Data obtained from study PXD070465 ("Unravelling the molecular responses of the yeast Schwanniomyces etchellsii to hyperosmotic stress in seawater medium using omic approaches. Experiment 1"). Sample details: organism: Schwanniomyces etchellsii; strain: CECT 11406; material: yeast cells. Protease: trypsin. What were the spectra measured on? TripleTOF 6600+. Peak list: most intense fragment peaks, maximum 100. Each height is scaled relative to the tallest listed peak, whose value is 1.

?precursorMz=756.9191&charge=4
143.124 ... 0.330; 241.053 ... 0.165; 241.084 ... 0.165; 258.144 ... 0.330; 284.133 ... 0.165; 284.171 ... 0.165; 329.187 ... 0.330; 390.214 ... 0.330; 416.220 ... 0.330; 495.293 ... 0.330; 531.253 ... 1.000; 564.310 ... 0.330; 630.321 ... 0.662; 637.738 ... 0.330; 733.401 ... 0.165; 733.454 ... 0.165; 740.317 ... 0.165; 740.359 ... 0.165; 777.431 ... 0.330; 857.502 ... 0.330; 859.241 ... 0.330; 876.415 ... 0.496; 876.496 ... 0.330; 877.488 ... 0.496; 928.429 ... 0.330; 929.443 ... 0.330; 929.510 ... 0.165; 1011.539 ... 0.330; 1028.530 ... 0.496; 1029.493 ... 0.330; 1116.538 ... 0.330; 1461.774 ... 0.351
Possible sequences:
1. HALEIVNVLTEQNPIQVVVDAIVNSGPR (confidence 0.90)
Molecular formula: C133H222N38O42 | Share of listed intensity explained: 22% | Cleavages seen: 7 of 27 | Observed mass: 3023.647 Da
Identified fragments: y3 +GPR = 329.187 | y4 +S = 416.220 | b5 = 564.310 | b7 +VN = 777.431 | b8 +V = 876.496 | b9^2+ +L = 495.293 | b13 = 1461.774